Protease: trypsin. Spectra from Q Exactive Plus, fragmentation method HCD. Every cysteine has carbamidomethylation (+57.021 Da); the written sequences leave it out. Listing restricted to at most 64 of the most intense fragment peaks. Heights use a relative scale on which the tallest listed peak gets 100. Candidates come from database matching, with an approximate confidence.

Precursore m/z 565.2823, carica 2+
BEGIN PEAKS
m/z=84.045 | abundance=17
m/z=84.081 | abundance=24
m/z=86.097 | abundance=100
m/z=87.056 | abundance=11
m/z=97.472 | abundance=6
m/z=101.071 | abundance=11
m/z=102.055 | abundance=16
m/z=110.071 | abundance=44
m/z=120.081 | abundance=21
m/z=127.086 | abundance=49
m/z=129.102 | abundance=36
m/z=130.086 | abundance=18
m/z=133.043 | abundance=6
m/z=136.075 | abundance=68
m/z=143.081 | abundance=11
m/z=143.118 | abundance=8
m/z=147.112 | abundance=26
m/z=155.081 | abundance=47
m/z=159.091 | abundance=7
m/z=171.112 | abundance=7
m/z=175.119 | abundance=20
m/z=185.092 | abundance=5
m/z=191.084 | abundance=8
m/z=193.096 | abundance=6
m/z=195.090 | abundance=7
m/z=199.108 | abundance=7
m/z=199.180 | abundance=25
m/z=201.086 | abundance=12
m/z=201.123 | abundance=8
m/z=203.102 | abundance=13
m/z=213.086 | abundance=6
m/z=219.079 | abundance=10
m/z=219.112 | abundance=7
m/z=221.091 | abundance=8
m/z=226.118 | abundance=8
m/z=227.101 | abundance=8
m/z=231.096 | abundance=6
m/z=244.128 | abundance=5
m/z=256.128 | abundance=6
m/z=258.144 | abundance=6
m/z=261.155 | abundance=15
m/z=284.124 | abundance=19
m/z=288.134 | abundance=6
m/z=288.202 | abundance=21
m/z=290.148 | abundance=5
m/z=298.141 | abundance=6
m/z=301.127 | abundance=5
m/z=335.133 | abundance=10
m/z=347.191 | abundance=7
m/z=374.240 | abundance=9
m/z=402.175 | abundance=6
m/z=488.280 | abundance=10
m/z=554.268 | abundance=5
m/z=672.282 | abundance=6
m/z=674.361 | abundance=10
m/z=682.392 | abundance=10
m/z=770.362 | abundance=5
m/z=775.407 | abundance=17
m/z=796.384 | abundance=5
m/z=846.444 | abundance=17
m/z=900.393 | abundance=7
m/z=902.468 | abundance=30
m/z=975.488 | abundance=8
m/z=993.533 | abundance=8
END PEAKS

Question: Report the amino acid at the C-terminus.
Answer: Lysine [K].

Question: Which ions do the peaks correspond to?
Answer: 147.112 y1+; 261.155 y2+; 374.240 y3+; 488.280 y4+; 674.361 y5+; 775.407 y6+; 846.444 y7+; 975.488 y8+; 155.081 b2+; 284.124 b3+; 129.102 y1-H2O+; 130.086 y1-NH3+; 244.128 y2-NH3+; 127.086 a2+; 256.128 a3+; 298.141 int(PEA); 402.175 int(TWN); 84.045 Imm-E-H2O; 84.081 Imm-K-NH3; 86.097 Imm-L/I; 87.056 Imm-N; 102.055 Imm-E; 159.091 Imm-W

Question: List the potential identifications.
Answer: GPEATWNLNK
Assignment confidence: 90%

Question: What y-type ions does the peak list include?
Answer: y1, y2, y3, y4, y5, y6, y7 and y8.

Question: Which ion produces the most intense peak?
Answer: Identity of m/z 86.097: Imm-L/I - the immonium ion of leucine or isoleucine.